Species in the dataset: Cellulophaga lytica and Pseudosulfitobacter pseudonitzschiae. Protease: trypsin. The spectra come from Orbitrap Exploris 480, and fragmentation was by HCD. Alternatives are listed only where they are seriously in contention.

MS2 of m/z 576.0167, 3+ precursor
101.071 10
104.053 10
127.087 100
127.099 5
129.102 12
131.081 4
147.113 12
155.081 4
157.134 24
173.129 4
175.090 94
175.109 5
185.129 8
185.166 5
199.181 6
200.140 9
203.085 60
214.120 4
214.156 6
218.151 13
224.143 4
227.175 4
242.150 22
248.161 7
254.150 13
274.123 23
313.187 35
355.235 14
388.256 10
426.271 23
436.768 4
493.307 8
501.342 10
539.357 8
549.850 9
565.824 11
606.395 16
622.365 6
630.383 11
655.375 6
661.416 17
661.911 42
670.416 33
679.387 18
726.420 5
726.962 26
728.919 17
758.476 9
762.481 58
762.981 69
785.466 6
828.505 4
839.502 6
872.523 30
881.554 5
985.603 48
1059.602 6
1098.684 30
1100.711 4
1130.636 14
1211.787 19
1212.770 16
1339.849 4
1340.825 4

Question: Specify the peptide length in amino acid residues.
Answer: Peptide length = 16 residues.

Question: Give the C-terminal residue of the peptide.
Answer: Lysine [K].

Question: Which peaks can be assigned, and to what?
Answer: Q immonium = 101.07, M immonium = 104.05, y1-H2O = 129.10, y1 = 147.11, internal-AI-CO = 157.13, a2 = 175.09, internal-AI = 185.13, internal-LI-CO = 199.18, y2-H2O = 200.14, b2 = 203.09, internal-IQ-CO = 214.16, y2 = 218.15, internal-LI = 227.18, internal-IQ = 242.15, b3 = 274.12, internal-AIQ = 313.19, internal-IQL = 355.24, y4 = 388.26, internal-AIQL = 426.27, y8²⁺ = 436.77, y9²⁺ = 493.31, y5 = 501.34, y10²⁺ = 549.85, y11²⁺ = 606.40, y6 = 630.38, y12-H2O²⁺ = 661.42, y12-NH3²⁺ = 661.91, y12²⁺ = 670.42, y13²⁺ = 726.96, y7 = 758.48, y14²⁺ = 762.48, y14²⁺ isotope = 762.98, y8 = 872.52, y9 = 985.60, y10 = 1098.68, y11 = 1211.79, y12 = 1339.85

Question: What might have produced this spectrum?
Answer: {"AMAIQLIINKELGLAK": "99%"}

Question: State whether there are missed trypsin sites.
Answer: 1, C-terminal to K10.

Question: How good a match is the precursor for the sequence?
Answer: Since the calculated m/z is 576.0147, the error works out to +3.5 ppm.

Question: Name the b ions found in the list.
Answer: b2 and b3.

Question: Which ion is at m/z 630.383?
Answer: At m/z 630.383: y6, corresponding to the last 6 residues (ELGLAK), charge 1+.